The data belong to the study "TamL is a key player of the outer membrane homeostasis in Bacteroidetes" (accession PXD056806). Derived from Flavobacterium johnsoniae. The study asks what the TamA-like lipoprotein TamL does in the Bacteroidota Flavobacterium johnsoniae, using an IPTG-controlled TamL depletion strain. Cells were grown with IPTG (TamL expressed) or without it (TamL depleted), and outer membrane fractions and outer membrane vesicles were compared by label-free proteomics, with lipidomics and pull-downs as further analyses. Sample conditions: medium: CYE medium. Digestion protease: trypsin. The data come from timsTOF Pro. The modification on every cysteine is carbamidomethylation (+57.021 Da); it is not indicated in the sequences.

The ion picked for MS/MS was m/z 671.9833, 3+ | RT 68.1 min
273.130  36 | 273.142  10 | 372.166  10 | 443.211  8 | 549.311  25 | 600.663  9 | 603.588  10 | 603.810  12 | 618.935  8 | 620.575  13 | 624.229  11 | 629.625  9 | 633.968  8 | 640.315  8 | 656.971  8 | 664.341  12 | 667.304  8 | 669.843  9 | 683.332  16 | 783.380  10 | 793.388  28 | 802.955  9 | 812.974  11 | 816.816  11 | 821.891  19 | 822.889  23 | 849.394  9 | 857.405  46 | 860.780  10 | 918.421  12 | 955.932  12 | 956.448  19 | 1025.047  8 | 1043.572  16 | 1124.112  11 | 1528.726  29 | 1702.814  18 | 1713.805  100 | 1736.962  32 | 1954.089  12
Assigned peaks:
- 372.166: b3
- 549.311: y4
- 633.968: y15+++
- 664.341: y5
- 683.332: y11++
- 793.388: y6
- 821.891: y13++
- 857.405: y14++
- 1528.726: y12
- 1713.805: y14
Candidate: NWANYSDEKLEDFINR (strong, 90%)
Modified residues: none
Error: +2.6 ppm
Explained intensity: 43%
Bonds covered: 8 of 15
Taxon: Flavobacterium johnsoniae
Neutral mass: 2012.928 Da
Order not shown by the fragments: S6-L10, F13-R16